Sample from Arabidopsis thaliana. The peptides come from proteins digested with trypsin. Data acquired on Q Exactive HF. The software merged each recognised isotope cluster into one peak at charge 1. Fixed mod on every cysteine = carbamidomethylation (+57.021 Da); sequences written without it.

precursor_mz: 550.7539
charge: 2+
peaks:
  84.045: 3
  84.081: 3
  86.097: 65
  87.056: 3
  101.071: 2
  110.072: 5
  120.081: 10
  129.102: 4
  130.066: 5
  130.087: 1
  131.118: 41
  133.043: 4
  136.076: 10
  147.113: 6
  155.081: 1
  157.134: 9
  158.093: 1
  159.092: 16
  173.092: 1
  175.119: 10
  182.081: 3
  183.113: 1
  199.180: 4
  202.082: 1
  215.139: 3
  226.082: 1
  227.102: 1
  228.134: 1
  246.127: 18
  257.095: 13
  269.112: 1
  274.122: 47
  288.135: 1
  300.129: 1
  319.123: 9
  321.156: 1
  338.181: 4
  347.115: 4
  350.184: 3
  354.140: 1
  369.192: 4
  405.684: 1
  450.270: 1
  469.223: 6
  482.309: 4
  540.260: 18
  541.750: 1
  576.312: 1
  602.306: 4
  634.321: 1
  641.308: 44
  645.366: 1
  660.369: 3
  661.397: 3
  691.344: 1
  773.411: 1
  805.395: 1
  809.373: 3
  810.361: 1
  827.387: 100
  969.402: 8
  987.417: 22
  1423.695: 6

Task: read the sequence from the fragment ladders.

The uncharged mass of the precursor at m/z 550.7539 (2+) is 1099.493 Da.

y ladder, starting at 19.018 for water plus a proton, read from the C-terminus:
y1 175.119: +156.101 = R
y2 338.181: +163.062 = Y
y3 469.223: +131.042 = M
y4 540.260: +71.037 = A
y5 641.308: +101.048 = T
y6 827.387: +186.079 = W
y7 987.417: +160.030 = C(+57.02)
From the last y ion to the intact peptide (MH+): 113.08 = L/I

The matching sequence is LCWTAMYR, which has a calculated mass of 1099.494 Da. These steps cannot tell L from I.

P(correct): 99%
Explained peaks: y1 +R 175.119 | y2 +Y 338.181 | y3 +M 469.223 | y4 +A 540.260 | y5 +T 641.308 | y5^2 321.156 | y6 +W 827.387 | y7 +C 987.417 | b2 +LC 274.122 | y1-17 158.093 | y6-18 809.373 | y6-17 810.361 | y6-17^2 405.684 | y7-18 969.402 | a2 246.127 | precursor-18^2 541.750 | int. TA-18 155.081 | int. TA 173.092 | int. WT 288.135 | int. CW-28 319.123 | int. CW 347.115 | imm L/I 86.097 | imm C(cam) 133.043 | imm Y 136.076 | imm W 159.092